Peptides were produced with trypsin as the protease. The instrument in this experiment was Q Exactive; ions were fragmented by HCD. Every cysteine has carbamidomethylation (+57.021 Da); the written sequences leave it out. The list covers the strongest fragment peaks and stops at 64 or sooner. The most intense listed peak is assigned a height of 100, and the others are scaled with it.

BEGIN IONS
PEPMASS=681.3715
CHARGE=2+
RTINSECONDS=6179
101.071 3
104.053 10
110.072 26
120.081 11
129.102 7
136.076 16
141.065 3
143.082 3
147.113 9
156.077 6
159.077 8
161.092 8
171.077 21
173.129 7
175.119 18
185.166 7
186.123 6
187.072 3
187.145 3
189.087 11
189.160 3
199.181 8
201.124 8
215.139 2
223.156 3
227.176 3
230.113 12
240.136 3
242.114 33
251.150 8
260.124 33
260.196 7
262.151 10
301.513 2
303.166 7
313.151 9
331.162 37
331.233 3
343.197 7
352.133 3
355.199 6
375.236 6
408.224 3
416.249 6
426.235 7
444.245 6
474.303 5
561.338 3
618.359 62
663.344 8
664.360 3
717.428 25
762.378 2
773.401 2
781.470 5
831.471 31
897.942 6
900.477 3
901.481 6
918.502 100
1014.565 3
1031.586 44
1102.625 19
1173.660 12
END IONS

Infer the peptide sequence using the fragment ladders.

Precursor (2+) at m/z 681.3715: neutral mass 1360.728 Da.

Series: y; read from: C-terminus; start: water plus a proton (19.018):
y1 175.119: +156.101 = R
y2 262.151: +87.032 = S
y3 375.236: +113.085 = L/I
y4 474.303: +99.067 = V
y5 561.338: +87.035 = S
y6 618.359: +57.021 = G
y7 717.428: +99.069 = V
y8 831.471: +114.043 = N
y9 918.502: +87.031 = S
y10 1031.586: +113.084 = L/I
y11 1102.625: +71.039 = A
y12 1173.660: +71.035 = A
Delta mass, final y ion to intact peptide (MH+): 188.08 = perhaps G + M, or S + T (order unknown)

b ladder (N-terminus first), start = proton (1.007):
b2 189.087: +188.080 = perhaps G + M, or S + T (order unknown)
b3 260.124: +71.037 = A
b4 331.162: +71.038 = A
b5 444.245: +113.083 = L/I

Putting the steps together: {188.080}AALSNVGSVLSR. This is not a full sequence. Read L as L or I.

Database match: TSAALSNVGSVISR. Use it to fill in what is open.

TS accounts for the 188.080 gap (calc. 188.080).
Whole peptide: calculated 1360.731 Da, measured 1360.728.

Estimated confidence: 99%
Fragment matches: y1 +R = 175.119; y2 +S = 262.151; y3 +I = 375.236; y4 +V = 474.303; y5 +S = 561.338; y6 +G = 618.359; y7 +V = 717.428; y8 +N = 831.471; y9 +S = 918.502; y10 +L = 1031.586; y11 +A = 1102.625; y12 +A = 1173.660; b2 +TS = 189.087; b3 +A = 260.124; b4 +A = 331.162; b5 +L = 444.245; y9-NH3 = 901.481; y10-NH3 = 1014.565; b2-H2O = 171.077; b3-H2O = 242.114; b4-H2O = 313.151; b5-H2O = 426.235; a2 = 161.092; a4 = 303.166; a5 = 416.249; internal SA-H2O = 141.065; internal AA = 143.082; internal SA = 159.077; internal LS-CO = 173.129; internal LS = 201.124; internal SAA = 230.113; internal SAAL = 343.197